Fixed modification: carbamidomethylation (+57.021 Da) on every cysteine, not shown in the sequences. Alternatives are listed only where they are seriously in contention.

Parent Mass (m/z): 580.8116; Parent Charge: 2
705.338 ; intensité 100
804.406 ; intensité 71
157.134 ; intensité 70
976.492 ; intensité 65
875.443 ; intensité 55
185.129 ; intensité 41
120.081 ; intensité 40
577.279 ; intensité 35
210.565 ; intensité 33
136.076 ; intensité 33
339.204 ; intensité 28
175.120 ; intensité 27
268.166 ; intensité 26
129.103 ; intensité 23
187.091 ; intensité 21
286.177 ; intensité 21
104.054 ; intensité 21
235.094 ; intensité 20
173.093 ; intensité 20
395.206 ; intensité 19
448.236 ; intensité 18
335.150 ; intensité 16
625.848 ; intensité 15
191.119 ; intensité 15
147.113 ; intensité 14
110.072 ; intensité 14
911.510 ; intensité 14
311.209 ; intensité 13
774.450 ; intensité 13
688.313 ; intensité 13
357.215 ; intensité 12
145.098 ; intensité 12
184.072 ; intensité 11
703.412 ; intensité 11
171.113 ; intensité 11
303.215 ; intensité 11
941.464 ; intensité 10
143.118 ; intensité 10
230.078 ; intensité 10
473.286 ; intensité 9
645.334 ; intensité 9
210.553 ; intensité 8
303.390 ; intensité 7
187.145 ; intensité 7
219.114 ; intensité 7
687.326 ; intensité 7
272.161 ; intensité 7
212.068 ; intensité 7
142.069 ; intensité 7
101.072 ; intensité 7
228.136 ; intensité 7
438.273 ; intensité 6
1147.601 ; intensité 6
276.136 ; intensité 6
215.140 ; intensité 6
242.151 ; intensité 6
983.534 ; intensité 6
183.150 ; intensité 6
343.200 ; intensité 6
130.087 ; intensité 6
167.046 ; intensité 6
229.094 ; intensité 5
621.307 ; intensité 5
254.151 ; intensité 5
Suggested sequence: ALTAVQEICR
Chance of being right: 0.99
Elemental formula: C48H85N15O16S | Residues the ladder does not order: A1-L2
Interpreted peaks:
mz,ion
175.120,y1 +R
335.150,y2 +C
448.236,y3 +I
577.279,y4 +E
705.338,y5 +Q
804.406,y6 +V
875.443,y7 +A
976.492,y8 +T
185.129,b2 +AL
286.177,b3 +T
357.215,b4 +A
687.326,y5-H2O
688.313,y5-NH3
268.166,b3-H2O
339.204,b4-H2O
438.273,b5-H2O
157.134,a2
143.118,internal AV-CO
145.098,internal TA-CO
171.113,internal AV
173.093,internal TA
187.145,internal LT-CO
215.140,internal LT
228.136,internal VQ
254.151,internal TAV-H2O
272.161,internal TAV
101.072,imm. Q

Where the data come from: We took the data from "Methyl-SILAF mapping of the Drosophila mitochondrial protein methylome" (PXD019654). The analysed material came from Drosophila melanogaster. The sample was digested using trypsin. Precursor fragmentation: HCD.